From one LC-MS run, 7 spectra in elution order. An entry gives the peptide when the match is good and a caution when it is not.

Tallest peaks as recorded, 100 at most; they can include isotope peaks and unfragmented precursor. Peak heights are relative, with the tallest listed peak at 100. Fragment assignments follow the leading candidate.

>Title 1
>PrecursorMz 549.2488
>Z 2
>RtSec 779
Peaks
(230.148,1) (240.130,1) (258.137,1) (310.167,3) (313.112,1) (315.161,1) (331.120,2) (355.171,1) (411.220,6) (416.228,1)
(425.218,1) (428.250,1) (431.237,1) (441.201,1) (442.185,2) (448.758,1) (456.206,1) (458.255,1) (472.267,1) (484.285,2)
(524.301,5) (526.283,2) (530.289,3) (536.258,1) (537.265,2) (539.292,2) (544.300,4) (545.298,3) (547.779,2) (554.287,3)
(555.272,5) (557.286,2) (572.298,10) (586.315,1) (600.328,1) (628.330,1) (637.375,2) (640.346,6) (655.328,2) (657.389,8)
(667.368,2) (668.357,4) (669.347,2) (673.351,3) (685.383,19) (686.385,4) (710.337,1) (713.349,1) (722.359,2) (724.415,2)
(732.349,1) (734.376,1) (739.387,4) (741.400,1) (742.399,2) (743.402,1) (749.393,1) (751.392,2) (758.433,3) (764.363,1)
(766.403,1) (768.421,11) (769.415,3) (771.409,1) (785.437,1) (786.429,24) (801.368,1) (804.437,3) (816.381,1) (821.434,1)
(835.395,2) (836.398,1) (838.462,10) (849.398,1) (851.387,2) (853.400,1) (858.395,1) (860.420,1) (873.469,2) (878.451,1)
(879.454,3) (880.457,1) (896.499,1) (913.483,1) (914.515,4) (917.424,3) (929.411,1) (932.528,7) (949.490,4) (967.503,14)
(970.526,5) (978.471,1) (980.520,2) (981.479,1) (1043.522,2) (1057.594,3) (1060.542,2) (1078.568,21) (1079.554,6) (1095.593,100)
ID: no peptide assigned
Neutral mass: 1096.483 Da
Seems to contain ions of: KENSIITKY [z=2] - y3 411.220, y4 524.301, b5 572.298, b6 685.383, y6 724.415, b7 786.429, y7 838.462, y8 967.503

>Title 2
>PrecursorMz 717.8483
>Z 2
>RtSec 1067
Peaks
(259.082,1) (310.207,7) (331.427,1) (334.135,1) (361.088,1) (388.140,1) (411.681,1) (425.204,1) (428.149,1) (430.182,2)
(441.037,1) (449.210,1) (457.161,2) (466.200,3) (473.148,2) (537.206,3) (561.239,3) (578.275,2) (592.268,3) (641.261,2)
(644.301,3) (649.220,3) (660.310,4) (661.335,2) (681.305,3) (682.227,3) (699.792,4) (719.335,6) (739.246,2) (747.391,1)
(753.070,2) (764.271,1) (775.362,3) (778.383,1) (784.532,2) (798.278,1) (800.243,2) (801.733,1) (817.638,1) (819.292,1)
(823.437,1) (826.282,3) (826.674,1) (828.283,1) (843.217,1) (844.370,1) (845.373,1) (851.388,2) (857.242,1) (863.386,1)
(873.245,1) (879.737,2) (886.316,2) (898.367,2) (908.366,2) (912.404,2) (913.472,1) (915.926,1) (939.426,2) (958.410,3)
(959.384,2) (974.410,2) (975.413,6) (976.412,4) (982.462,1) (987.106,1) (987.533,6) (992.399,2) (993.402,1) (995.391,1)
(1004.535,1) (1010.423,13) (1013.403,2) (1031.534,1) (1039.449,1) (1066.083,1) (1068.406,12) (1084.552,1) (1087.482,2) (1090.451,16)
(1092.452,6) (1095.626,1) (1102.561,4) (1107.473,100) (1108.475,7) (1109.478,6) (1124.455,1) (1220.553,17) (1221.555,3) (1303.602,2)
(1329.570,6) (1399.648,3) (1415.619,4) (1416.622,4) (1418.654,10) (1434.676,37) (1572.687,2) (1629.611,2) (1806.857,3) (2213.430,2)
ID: no confident match
Neutral mass: 1433.682 Da

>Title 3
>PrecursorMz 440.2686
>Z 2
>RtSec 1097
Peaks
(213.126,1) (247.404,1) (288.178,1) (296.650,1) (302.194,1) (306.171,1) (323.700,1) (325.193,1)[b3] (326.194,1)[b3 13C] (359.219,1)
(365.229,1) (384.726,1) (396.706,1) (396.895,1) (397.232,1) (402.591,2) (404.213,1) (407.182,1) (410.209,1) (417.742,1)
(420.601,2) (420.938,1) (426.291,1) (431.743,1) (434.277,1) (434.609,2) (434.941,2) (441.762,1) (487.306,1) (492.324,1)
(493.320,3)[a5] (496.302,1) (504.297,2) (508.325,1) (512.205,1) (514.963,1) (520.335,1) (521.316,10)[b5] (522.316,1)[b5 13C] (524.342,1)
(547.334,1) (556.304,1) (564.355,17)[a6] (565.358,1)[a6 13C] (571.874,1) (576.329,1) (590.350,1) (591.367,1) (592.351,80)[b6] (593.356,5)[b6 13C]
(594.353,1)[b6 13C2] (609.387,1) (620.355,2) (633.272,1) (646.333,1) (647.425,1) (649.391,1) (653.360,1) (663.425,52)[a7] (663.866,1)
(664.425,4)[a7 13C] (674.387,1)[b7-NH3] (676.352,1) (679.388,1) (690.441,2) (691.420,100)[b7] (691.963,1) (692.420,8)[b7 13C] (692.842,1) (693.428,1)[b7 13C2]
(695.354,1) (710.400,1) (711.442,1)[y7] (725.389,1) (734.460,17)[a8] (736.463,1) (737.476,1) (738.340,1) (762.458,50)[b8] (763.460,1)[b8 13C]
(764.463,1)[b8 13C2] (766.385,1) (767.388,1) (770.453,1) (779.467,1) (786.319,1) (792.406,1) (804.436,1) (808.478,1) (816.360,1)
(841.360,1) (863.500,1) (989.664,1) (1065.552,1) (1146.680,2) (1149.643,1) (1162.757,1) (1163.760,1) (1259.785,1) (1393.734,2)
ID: APRPVAVAV (confidence 0.85)
Protein match: Cyclin-dependent kinase inhibitor 1C (CDKN1C, P49918); Neutral mass: 878.523 Da; Order taken from the database: A1-P2, P4-V5

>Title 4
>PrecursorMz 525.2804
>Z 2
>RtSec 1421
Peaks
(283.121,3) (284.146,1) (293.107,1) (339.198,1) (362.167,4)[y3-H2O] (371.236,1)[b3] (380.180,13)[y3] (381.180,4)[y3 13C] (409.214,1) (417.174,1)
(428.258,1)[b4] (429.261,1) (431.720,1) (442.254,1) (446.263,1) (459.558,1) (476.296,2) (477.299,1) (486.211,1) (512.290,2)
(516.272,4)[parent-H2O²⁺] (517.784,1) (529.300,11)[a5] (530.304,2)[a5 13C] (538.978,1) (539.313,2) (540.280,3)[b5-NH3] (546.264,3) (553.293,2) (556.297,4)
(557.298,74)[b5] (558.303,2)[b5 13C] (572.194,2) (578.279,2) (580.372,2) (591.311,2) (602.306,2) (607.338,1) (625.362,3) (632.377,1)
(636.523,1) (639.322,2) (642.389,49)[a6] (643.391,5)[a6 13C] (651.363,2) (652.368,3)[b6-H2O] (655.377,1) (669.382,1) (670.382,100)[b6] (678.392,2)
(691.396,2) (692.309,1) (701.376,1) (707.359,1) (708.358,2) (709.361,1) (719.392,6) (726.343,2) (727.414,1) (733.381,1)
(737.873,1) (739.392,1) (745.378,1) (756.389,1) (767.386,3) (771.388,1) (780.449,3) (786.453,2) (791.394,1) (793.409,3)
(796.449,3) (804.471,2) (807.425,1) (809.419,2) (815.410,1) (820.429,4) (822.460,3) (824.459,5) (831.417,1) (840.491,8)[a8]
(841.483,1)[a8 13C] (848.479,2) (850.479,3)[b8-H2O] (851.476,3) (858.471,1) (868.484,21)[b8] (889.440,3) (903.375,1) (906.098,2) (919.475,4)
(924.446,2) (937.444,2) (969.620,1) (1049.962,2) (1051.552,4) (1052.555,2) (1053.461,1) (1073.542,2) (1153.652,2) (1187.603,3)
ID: RTLGEIPTY (confidence 0.95)
Protein match: U4/U6.U5 tri-snRNP-associated protein 1 (SART1, O43290); Neutral mass: 1048.546 Da; Order taken from the database: R1-L3, P7-T8

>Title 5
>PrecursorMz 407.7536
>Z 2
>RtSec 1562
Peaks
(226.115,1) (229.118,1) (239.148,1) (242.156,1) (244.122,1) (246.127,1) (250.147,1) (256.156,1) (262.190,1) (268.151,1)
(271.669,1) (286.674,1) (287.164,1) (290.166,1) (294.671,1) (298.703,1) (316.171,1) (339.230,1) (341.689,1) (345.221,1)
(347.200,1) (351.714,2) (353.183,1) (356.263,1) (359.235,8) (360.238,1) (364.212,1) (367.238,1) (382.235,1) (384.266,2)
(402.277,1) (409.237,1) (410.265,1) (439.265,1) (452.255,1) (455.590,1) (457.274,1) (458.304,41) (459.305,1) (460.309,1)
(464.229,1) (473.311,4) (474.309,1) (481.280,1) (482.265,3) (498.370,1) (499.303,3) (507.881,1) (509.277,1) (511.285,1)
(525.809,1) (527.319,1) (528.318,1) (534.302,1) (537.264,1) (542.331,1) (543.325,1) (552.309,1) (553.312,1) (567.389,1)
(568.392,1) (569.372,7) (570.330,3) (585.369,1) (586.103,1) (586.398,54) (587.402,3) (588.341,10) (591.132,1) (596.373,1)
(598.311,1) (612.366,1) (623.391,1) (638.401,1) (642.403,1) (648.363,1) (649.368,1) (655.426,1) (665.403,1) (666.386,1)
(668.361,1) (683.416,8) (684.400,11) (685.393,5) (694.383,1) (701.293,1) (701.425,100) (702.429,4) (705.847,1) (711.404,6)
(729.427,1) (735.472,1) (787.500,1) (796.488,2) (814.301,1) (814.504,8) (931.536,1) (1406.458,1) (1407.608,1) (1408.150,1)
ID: no confident match
Neutral mass: 813.493 Da

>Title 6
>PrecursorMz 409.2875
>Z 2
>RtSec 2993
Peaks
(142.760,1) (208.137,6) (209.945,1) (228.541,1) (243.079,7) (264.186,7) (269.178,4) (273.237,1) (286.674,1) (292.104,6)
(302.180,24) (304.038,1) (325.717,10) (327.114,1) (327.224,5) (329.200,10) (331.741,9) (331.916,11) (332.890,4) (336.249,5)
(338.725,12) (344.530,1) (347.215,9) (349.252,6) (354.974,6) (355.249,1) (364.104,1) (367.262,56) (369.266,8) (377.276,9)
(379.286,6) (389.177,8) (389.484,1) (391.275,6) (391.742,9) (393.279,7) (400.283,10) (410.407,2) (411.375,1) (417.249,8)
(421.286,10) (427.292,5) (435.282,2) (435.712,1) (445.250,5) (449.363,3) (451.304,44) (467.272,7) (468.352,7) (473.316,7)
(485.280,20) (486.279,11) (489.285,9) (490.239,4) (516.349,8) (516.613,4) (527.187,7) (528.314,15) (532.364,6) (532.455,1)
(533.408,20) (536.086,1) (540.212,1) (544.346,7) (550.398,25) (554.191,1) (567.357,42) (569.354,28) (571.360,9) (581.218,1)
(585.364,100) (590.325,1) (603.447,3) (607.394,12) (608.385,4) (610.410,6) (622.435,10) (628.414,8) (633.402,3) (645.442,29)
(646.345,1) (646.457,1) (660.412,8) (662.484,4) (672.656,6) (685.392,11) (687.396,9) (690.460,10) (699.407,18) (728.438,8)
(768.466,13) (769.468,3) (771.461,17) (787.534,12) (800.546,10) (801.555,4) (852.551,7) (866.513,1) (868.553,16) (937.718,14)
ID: no confident match
Neutral mass: 816.560 Da

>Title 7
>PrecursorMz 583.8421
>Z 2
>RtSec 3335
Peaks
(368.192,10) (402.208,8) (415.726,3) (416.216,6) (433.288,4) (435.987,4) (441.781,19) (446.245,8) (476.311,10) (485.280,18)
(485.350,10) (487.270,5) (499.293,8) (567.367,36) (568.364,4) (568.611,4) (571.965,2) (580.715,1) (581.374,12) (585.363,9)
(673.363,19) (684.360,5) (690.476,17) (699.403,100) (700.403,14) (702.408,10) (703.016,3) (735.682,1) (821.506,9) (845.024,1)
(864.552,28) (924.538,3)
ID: unassigned
Neutral mass: 1165.670 Da

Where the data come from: Organism: Homo sapiens. Conditions of this sample: material: pleural effusion cells; clinical group: epithelioid malignant pleural mesothelioma; extract: HLA class I peptides (W6/32 immunoprecipitation). Note that the peptides were measured with no protease digestion. Tandem mass spectra were obtained on Bruker Daltonics timsTOF series.